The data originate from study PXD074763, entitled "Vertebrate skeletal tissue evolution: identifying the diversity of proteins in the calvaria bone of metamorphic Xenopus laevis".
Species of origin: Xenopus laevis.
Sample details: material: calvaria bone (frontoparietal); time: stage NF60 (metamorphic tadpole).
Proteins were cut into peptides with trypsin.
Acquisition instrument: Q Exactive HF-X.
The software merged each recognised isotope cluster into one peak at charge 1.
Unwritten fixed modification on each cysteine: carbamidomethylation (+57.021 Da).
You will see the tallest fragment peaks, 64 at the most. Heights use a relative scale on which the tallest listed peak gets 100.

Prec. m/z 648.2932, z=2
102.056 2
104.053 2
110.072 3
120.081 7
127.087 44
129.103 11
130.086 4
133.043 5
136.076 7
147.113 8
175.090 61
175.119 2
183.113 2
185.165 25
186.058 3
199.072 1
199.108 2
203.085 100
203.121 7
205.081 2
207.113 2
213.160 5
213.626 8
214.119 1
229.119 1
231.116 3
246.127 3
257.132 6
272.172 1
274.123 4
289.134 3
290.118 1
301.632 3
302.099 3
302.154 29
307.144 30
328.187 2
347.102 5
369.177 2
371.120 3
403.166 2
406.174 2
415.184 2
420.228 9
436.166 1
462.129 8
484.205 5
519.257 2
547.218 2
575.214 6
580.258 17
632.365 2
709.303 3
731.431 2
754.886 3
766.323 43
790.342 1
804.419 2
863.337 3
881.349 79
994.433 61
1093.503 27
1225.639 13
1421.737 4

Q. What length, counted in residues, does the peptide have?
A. 11 amino acid residues.

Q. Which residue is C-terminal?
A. Lysine, i.e. K.

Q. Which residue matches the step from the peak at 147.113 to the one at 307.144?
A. With a residue mass of 160.031, cysteine (C) with carbamidomethylation matches the gap of 160.031.

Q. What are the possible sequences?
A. AMVIDGECICK (99%)

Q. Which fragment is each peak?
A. 102.056 = imm E | 104.053 = imm M | 129.103 = y1-H2O | 130.086 = y1-NH3 | 133.043 = imm C(cam) | 147.113 = y1 | 175.090 = a2 | 185.165 = int(VI-CO) | 203.085 = b2 | 203.121 = int(MV-CO) | 213.160 = int(VI) | 229.119 = int(ID) | 231.116 = int(MV) | 246.127 = int(CI-CO) | 274.123 = int(CI) | 289.134 = y2-H2O | 290.118 = y2-NH3 | 302.099 = int(DGE) | 302.154 = b3 | 307.144 = y2 | 328.187 = int(VID) | 347.102 = int(GEC) | 403.166 = int(ECI) | 415.184 = int(IDGE) | 420.228 = y3 | 462.129 = int(DGEC) | 580.258 = y4 | 709.303 = y5 | 766.323 = y6 | 863.337 = y7-H2O | 881.349 = y7 | 994.433 = y8 | 1093.503 = y9

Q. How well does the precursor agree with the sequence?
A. m/z calculated: 648.2933. Resulting error: -0.1 ppm.

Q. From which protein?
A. Complement component C9 (c9.L, A0A8J1N0U6), residues 566 to 576; number of other genes with the same peptide: 1.

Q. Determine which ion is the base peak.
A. m/z 203.085: b2, the first 2 residues (AM), charge 1+.